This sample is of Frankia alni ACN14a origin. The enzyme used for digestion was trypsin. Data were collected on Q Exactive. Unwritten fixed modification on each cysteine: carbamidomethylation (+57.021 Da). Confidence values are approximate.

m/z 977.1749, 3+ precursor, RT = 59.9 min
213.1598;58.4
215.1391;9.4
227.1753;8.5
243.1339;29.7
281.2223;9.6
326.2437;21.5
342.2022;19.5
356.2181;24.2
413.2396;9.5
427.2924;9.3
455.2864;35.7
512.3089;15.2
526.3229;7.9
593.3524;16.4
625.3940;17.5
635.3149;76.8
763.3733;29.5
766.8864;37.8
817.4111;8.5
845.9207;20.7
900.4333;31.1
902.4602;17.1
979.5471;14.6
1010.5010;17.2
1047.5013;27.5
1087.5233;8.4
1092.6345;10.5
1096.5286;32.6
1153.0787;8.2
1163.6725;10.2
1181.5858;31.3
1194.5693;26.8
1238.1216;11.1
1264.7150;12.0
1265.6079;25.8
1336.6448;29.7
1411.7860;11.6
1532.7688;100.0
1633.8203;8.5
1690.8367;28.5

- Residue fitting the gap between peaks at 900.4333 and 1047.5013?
  A gap of 147.0680 fits phenylalanine (F), residue mass 147.0684.

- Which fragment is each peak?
  635.3149 -> y5; 763.3733 -> y6; 900.4333 -> y7; 1047.5013 -> y8; 1194.5693 -> y9; 1265.6079 -> y10; 1336.6448 -> y11; 1532.7688 -> y13; 766.8864 -> y13++; 1633.8203 -> y14; 817.4111 -> y14++; 1690.8367 -> y15; 845.9207 -> y15++; 902.4602 -> y16++; 1010.5010 -> y18++; 1096.5286 -> y20++; 1181.5858 -> y22++; 1238.1216 -> y23++; 213.1598 -> b2; 326.2437 -> b3; 455.2864 -> b4; 625.3940 -> b6; 1087.5233 -> y20-H2O++; 979.5471 -> b10-H2O; 427.2924 -> a4; 227.1753 -> internal LI; 356.2181 -> internal LIE; 413.2396 -> internal IELG

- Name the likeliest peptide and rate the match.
  VLIELGLGDSELGTPVAAFFHQPSFER
How sure: firm, 99%
Likely interfering peptide: ELDLAFTALTWVPLHAR (2+, m/z 977.03): 243.1339 -> b2; 593.3524 -> y5; 1092.6345 -> y9; 1163.6725 -> y10; 1264.7150 -> y11; 1411.7860 -> y12